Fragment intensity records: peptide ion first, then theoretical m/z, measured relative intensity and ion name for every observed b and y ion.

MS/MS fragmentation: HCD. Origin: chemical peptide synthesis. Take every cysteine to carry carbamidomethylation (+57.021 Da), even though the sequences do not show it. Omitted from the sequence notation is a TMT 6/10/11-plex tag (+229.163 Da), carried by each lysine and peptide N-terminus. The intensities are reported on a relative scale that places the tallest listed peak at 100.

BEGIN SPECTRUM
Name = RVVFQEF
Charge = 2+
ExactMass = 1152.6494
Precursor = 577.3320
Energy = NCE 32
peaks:
1) 988.578,15 b6
2) 859.535,32 b5
3) 731.477,23 b4
4) 584.408,13 b3
5) 494.793,100 b6(2+)
6) 485.340,5 b2
7) 430.271,66 b5(2+)
8) 423.187,4 y3
9) 386.271,6 b1
10) 366.242,13 b4(2+)
11) 166.086,34 y1
END SPECTRUM

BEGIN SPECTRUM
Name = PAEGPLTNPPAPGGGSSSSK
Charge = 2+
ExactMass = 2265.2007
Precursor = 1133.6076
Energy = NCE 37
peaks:
1) 1371.707,4 y13
2) 1274.694,10 b11
3) 1257.664,82 y12
4) 1160.611,25 y11
5) 1106.604,9 b9
6) 1063.558,19 y10
7) 1009.552,80 b8
8) 992.521,100 y9
9) 895.509,33 b7
10) 838.447,9 y7
11) 794.461,27 b6
12) 781.425,8 y6
13) 724.404,7 y5
14) 681.377,8 b5
15) 637.372,10 y4
16) 629.335,33 y12(2+)
17) 584.324,38 b4
18) 550.340,11 y3
19) 527.303,62 b3
20) 463.308,12 y2
21) 398.260,30 b2
22) 376.276,14 y1
23) 327.223,3 b1
END SPECTRUM

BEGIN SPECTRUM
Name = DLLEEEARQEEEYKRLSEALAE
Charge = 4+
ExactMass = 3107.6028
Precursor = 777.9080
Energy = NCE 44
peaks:
1) 1029.530,6 b7
2) 962.497,5 y14(2+)
3) 958.493,30 b6
4) 902.804,6 b18(3+)
5) 888.479,10 y8
6) 829.450,33 b5
7) 786.391,12 b11(2+)
8) 769.425,8 y11(2+)
9) 741.051,9 b14(3+)
10) 721.870,8 b10(2+)
11) 717.713,6 y16(3+)
12) 704.904,5 y10(2+)
13) 700.408,56 b4
14) 593.319,8 b8(2+)
15) 571.365,60 b3
16) 458.281,78 b2
17) 345.197,100 b1
18) 219.098,28 y2
19) 148.060,60 y1
END SPECTRUM

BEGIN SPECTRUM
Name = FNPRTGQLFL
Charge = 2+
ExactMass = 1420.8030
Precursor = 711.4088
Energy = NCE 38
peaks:
1) 1143.647,18 b8
2) 1045.579,42 y9
3) 1030.563,18 b7
4) 931.536,61 y8
5) 902.505,11 b6
6) 645.861,80 b9(2+)
7) 588.334,6 b3
8) 572.327,100 b8(2+)
9) 515.785,63 b7(2+)
10) 491.282,98 b2
11) 451.756,19 b6(2+)
12) 423.245,5 b5(2+)
13) 377.239,57 b1
14) 279.170,57 y2
15) 132.102,10 y1
END SPECTRUM

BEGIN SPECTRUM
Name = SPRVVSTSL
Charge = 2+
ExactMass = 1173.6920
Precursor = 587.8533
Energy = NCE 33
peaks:
1) 1043.605,2 b8
2) 956.573,5 b7
3) 858.504,20 y8
4) 855.525,3 b6
5) 768.493,3 b5
6) 570.356,7 b3
7) 522.306,100 b8(2+)
8) 478.790,40 b7(2+)
9) 428.266,18 b6(2+)
10) 407.214,6 y4
11) 384.750,24 b5(2+)
12) 335.216,14 b4(2+)
13) 320.182,14 y3
14) 317.202,56 b1
15) 219.134,83 y2
16) 132.102,20 y1
END SPECTRUM

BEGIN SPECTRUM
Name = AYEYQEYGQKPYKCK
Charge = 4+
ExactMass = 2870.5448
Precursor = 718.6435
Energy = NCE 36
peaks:
1) 1361.621,11 b9
2) 1233.562,9 b8
3) 1204.648,10 y13(2+)
4) 1176.541,9 b7
5) 1153.680,47 y5
6) 1140.127,10 y12(2+)
7) 1058.595,22 y11(2+)
8) 1056.628,9 y4
9) 1013.478,65 b6
10) 994.566,29 y10(2+)
11) 930.044,37 y9(2+)
12) 884.435,41 b5
13) 859.943,53 b10(2+)
14) 857.789,32 y14(3+)
15) 848.513,69 y8(2+)
16) 820.002,13 y7(2+)
17) 803.434,10 y13(3+)
18) 779.423,13 b13(3+)
19) 760.420,35 y12(3+)
20) 755.973,29 y6(2+)
21) 706.066,8 y11(3+)
22) 663.380,19 y10(3+)
23) 620.365,66 y9(3+)
24) 593.313,96 b3
25) 577.344,100 y5(2+)
26) 566.011,19 y8(3+)
27) 547.004,9 y7(3+)
28) 536.306,23 y2
29) 504.318,13 y6(3+)
30) 464.271,23 b2
31) 447.286,7 y3(2+)
32) 376.276,41 y1
33) 301.207,36 b1
END SPECTRUM

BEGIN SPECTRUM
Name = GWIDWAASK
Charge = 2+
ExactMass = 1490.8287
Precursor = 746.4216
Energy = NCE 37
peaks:
1) 1205.652,3 y8
2) 1116.568,4 b8
3) 1029.536,13 b7
4) 1019.572,11 y7
5) 958.498,20 b6
6) 906.488,23 y6
7) 887.461,20 b5
8) 791.461,49 y5
9) 701.382,100 b4
10) 605.382,30 y4
11) 586.355,19 b3
12) 534.345,32 y3
13) 473.271,48 b2
14) 463.308,31 y2
15) 376.276,24 y1
16) 287.192,32 b1
END SPECTRUM

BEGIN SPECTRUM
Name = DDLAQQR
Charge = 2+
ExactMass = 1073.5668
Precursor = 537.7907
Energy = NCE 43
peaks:
1) 772.404,27 b5
2) 730.384,38 y6
3) 644.345,69 b4
4) 615.357,66 y5
5) 573.308,68 b3
6) 502.273,13 y4
7) 460.224,100 b2
8) 431.236,6 y3
9) 345.197,21 b1
10) 303.178,8 y2
11) 175.119,76 y1
END SPECTRUM

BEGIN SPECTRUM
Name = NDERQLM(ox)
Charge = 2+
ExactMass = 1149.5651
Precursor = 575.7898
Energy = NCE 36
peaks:
1) 744.384,13 b4
2) 692.340,13 y5
3) 588.283,23 b3
4) 563.297,7 y4
5) 493.267,27 b6(2+)
6) 459.240,100 b2
7) 436.725,33 b5(2+)
8) 407.196,3 y3
9) 372.696,30 b4(2+)
10) 344.213,10 b1
11) 279.137,7 y2
12) 166.053,17 y1
END SPECTRUM

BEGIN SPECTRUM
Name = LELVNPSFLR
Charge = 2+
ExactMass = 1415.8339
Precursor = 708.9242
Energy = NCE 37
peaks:
1) 1242.729,13 b9
2) 1129.646,8 b8
3) 1074.594,44 y9
4) 982.577,15 b7
5) 945.552,36 y8
6) 895.545,2 b6
7) 832.468,24 y7
8) 798.492,90 b5
9) 733.399,27 y6
10) 684.449,79 b4
11) 619.356,38 y5
12) 585.381,77 b3
13) 522.303,3 y4
14) 472.297,95 b2
15) 435.271,8 y3
16) 343.254,57 b1
17) 288.203,11 y2
18) 175.119,100 y1
END SPECTRUM